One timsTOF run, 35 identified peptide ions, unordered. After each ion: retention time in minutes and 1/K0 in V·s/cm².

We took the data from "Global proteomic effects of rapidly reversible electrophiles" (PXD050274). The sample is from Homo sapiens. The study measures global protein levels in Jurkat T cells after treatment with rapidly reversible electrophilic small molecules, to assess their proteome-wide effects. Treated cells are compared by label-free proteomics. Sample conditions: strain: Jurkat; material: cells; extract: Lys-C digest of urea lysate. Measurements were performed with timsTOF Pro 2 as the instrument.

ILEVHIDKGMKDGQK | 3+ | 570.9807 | 21.9 min | 0.841
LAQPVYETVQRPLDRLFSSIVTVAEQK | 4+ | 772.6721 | 49.9 min | 0.863
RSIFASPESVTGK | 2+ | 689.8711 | 26.1 min | 0.960
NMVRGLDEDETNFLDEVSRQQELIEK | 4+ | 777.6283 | 40.7 min | 0.967
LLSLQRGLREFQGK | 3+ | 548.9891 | 30.2 min | 0.806
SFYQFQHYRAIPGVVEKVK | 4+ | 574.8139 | 30.4 min | 0.865
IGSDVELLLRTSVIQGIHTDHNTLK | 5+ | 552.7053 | 38.4 min | 0.825
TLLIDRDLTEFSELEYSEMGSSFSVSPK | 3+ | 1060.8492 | 47.8 min | 1.236
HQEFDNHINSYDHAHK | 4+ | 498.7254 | 16.7 min | 0.758
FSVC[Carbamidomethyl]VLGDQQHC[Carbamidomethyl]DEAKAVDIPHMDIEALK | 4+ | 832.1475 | 37.8 min | 1.044
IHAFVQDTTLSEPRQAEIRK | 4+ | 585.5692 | 25.0 min | 0.868
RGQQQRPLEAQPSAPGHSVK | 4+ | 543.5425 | 15.5 min | 0.825
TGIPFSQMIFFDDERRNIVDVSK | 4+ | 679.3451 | 42.5 min | 0.879
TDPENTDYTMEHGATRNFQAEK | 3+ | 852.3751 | 22.8 min | 0.956
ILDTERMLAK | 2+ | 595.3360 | 26.2 min | 0.910
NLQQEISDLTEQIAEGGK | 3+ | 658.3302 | 48.4 min | 0.876
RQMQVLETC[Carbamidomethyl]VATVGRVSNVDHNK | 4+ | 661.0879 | 27.4 min | 0.919
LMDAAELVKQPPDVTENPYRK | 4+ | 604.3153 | 31.4 min | 0.920
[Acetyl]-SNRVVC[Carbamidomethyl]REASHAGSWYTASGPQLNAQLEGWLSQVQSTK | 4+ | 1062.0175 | 42.6 min | 0.961
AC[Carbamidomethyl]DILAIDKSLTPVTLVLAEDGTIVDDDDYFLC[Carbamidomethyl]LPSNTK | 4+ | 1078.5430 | 54.7 min | 1.165
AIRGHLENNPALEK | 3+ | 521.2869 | 18.3 min | 0.813
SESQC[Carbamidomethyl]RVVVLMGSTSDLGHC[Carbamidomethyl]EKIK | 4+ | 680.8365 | 28.2 min | 0.907
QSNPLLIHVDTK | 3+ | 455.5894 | 28.5 min | 0.758
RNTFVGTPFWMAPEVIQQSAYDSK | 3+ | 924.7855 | 44.4 min | 0.974
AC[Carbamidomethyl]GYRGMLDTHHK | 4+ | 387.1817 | 17.3 min | 0.714
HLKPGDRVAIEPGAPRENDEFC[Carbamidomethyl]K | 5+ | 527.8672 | 22.2 min | 0.865
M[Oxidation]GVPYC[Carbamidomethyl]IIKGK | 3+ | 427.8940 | 26.1 min | 0.746
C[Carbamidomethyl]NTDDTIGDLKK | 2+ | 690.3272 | 20.2 min | 0.946
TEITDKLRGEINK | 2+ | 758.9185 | 24.8 min | 1.005
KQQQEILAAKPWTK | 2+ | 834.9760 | 24.1 min | 1.054
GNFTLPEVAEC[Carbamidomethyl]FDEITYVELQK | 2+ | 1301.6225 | 52.3 min | 1.269
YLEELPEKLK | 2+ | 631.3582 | 28.2 min | 0.952
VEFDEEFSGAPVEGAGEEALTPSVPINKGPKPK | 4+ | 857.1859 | 35.1 min | 1.017
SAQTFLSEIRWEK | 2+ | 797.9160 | 37.1 min | 1.061
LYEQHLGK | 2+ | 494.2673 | 17.3 min | 0.831